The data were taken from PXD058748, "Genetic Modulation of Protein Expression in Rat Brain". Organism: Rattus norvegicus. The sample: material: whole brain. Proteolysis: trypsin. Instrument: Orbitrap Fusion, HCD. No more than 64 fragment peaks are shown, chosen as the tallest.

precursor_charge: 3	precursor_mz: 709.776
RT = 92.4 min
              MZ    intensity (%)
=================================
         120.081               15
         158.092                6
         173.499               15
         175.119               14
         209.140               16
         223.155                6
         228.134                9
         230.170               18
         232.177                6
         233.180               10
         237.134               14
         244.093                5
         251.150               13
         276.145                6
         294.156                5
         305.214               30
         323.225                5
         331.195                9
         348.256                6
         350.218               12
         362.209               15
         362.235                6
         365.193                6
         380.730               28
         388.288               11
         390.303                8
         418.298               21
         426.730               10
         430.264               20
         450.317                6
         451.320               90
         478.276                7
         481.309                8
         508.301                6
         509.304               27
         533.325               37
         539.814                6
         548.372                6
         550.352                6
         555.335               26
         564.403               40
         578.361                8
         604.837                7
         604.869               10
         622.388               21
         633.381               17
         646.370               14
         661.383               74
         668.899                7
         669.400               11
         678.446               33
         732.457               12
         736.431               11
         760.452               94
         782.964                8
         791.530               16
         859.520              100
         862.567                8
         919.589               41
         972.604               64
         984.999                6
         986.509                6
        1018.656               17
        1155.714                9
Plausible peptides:
- [+304.2071]-LDQVVIHVGALNLK[+304.2071] 99%
Chemical formula: C85[13C]14H169N21[15N]4O25 | Calculated mass: 2126.3073 Da | Neutral mass: 2126.306 Da | Residues the ladder does not order: none
Ion assignments: 451.32: y1, 564.40: y2, 678.45: y3, 791.53: y4, 862.57: y5, 919.59: y6, 1018.66: y7, 1155.71: y8, 578.36: y8^2, 418.30: b1, 533.33: b2, 661.38: b3, 760.45: b4, 859.52: b5, 972.60: b6, 555.34: b7^2, 604.87: b8^2, 633.38: b9^2, 668.90: b10^2, 390.30: a1, 732.46: a4, 209.14: internal HV-28, 223.16: internal IH-28, 228.13: internal QV, 237.13: internal HV, 244.09: internal DQ, 251.15: internal IH, 294.16: internal HVG, 350.22: internal VIH, 365.19: internal HVGA, 305.21: whole tag, 669.40: b10^2 M+1